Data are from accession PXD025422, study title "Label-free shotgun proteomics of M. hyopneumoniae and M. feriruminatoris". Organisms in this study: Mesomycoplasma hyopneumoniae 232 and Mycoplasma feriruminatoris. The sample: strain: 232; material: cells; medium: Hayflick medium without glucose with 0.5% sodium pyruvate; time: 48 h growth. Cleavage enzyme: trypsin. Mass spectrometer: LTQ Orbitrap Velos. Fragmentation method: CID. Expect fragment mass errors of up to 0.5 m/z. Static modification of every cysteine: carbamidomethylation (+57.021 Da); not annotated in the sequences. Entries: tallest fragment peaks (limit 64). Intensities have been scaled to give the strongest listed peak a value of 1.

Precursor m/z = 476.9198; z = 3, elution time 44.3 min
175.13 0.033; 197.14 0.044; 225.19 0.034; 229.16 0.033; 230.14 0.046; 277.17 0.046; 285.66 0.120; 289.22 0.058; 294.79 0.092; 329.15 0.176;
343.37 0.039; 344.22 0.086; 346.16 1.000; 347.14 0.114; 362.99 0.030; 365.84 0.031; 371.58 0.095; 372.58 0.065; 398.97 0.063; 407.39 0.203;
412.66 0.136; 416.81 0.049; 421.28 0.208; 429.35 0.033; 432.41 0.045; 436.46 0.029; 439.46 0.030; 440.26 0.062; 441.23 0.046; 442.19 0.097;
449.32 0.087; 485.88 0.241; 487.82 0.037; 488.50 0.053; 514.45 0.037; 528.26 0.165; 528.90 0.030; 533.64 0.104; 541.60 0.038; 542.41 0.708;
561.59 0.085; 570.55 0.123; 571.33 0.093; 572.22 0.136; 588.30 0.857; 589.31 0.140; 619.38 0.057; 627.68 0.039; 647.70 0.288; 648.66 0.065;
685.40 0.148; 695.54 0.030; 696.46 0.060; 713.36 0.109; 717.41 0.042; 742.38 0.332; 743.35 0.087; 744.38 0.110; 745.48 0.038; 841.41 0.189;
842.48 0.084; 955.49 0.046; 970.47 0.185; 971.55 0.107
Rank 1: KEAQDLGVEIGNR, 0.99
Chemical formula: C59H101N19O22; Intensity explained: 68%; Organism: Mesomycoplasma hyopneumoniae; Neutral mass: 1427.738 Da
Peak assignments: 175.13 -> y1 | 289.22 -> y2 | 346.16 -> y3 | 588.30 -> y5 | 294.79 -> y5^2+ | 344.22 -> y6^2+ | 744.38 -> y7 | 329.15 -> b3 | 229.16 -> b4^2+ | 572.22 -> b5 | 685.40 -> b6 | 343.37 -> b6^2+ | 742.38 -> b7 | 371.58 -> b7^2+ | 841.41 -> b8 | 421.28 -> b8^2+ | 970.47 -> b9 | 485.88 -> b9^2+ | 542.41 -> b10^2+ | 442.19 -> y4-NH3 | 955.49 -> y9-NH3 | 440.26 -> b4-NH3 | 412.66 -> b8-NH3^2+ or b8-H2O^2+ | 589.31 -> y5 iso1 | 743.35 -> b7 iso1 | 745.48 -> y7 iso1 | 842.48 -> b8 iso1 | 971.55 -> b9 iso1